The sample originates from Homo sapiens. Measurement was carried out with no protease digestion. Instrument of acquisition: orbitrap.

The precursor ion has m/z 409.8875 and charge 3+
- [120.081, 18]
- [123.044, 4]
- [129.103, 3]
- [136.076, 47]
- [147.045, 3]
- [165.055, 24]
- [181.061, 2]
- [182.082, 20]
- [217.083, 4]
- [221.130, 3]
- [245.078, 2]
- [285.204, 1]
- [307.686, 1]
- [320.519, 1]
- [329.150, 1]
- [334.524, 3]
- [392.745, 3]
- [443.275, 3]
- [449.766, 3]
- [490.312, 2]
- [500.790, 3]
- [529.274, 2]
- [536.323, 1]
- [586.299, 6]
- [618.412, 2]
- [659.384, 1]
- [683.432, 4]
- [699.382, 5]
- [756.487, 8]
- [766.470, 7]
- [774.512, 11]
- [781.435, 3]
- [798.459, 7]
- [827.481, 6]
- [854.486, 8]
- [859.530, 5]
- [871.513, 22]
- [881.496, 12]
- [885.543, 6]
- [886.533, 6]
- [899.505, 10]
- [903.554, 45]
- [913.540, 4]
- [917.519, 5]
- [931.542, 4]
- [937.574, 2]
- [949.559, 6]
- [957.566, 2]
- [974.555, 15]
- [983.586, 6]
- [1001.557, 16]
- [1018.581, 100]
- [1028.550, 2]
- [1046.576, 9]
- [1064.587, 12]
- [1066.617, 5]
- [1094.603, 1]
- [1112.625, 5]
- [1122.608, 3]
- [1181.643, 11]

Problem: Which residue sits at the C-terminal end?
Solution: Tyrosine, Y.

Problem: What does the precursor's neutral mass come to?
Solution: In daltons, 1226.641, from (m/z − 1.00728) × 3.

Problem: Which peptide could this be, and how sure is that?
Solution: {"DERKLRTFY": "near certain, 99%"}

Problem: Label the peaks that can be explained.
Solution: 1018.581 a8, 136.076 immonium Y, 871.513 a7, 182.082 y1, 120.081 immonium F, 881.496 b7-H2O, 899.505 b7, 1046.576 b8, 798.459 b6, 983.586 y7, 827.481 y6, 586.299 y4, 699.382 y5, 1112.625 y8, 217.083 a2, 781.435 b6-NH3, 529.274 b4, 245.078 b2, 1094.603 y8-H2O, 329.150 y2

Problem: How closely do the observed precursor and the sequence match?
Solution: Since the calculated m/z is 409.8875, the error works out to -0.1 ppm.

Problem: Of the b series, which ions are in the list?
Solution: b2, b4, b6, b7 and b8.